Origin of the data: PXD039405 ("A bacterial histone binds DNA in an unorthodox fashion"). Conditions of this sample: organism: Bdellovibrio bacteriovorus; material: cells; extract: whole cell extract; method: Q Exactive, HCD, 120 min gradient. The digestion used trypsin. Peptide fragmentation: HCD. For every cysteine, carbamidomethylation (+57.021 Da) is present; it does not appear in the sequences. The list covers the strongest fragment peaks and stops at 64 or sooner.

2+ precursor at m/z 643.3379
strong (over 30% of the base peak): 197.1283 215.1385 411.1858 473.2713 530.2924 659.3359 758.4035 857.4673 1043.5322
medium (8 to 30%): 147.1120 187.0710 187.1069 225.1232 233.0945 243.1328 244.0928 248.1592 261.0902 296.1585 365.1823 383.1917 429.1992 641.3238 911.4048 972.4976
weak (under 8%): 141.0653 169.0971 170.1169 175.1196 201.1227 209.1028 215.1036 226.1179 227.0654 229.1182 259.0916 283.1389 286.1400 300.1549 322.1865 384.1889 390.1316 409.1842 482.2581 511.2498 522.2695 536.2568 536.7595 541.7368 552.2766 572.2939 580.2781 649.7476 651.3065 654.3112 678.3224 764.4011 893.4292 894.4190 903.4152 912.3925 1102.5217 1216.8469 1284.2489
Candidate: EIADVVEGPQTK (prob. 0.99)
PTMs: none | Calculated mass: 1284.6561 Da | Backbone bonds with an ion: 9 of 11 | Taxon: Bdellovibrio bacteriovorus
Annotated peaks:
147.1120  y1 +K
248.1592  y2 +T
473.2713  y4 +PQ
530.2924  y5 +G
659.3359  y6 +E
758.4035  y7 +V
857.4673  y8 +V
972.4976  y9 +D
1043.5322  y10 +A
522.2695  y10 2+
243.1328  b2 +EI
429.1992  b4 +AD
641.3238  y6-H2O
225.1232  b2-H2O
296.1585  b3-H2O
411.1858  b4-H2O
215.1385  a2
187.0710  internal AD
187.1069  internal DV-CO
201.1227  internal VE-CO
215.1036  internal DV
226.1179  internal PQ
229.1182  internal VE
283.1389  internal GPQ
286.1400  internal ADV
300.1549  internal IAD
383.1917  internal VEGP
384.1889  internal GPQT